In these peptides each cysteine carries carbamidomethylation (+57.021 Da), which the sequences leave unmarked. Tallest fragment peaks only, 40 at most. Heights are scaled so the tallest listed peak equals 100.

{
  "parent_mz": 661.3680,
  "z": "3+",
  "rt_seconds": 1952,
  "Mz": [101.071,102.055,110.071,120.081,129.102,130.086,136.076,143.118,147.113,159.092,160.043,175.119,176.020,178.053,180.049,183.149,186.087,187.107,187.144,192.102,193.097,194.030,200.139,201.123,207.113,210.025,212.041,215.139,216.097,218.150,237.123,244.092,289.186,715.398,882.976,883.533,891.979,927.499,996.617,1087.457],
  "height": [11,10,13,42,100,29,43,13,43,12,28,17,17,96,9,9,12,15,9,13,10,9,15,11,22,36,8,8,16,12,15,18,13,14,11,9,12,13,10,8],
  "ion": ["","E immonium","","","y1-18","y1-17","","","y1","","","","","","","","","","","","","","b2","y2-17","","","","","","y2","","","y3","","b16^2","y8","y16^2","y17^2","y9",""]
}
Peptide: KANELDESVIVRPIEAAK (90%)
Molecular formula: C86H148N24O29 | Calculated mass: 1981.0844 Da | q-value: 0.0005 | Precursor neutral mass: 1981.082 Da

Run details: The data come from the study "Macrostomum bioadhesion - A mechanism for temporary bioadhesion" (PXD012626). The specimen is from Macrostomum lignano. The sample: strain: DV1; material: adhesive footprints. Peptides were produced with trypsin as the protease. Precursors were fragmented using HCD; instrument: Q Exactive.